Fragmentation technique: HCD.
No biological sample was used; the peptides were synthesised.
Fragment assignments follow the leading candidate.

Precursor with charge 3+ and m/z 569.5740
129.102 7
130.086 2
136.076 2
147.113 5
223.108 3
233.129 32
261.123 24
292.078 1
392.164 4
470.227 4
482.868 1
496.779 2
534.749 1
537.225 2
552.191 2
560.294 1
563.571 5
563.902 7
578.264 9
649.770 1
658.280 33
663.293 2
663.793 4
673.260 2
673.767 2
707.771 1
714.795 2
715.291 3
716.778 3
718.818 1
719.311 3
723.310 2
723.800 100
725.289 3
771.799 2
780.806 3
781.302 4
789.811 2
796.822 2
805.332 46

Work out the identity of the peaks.
y1 at 147.113, y8^2+ at 470.227, y9^2+ at 534.749, y10^2+ at 578.264, y11^2+ at 658.280, y12^2+ at 723.800, y12^3+ at 482.868, y13^2+ at 805.332, y13^3+ at 537.225, b2 at 261.123, b3 at 392.164, b4 at 552.191, b11^2+ at 673.260, b12^2+ at 716.778, b13^2+ at 780.806, y1-H2O at 129.102, y1-NH3 at 130.086, y11-NH3^2+ at 649.770, y12-H2O^2+ at 714.795, y12-NH3^2+ at 715.291, y13-NH3^2+ at 796.822, b12-H2O^2+ at 707.771, b13-H2O^2+ at 771.799, a2 at 233.129, p-H2O^3+ at 563.571, p-NH3^3+ at 563.902, MC[+57.0215] internal at 292.078, Y immonium at 136.076, b11^2+ isotope at 673.767, b13^2+ isotope at 781.302

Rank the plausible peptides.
{"PYMC[+57.0215]SEC[+57.0215]GRGFSQK": 0.99}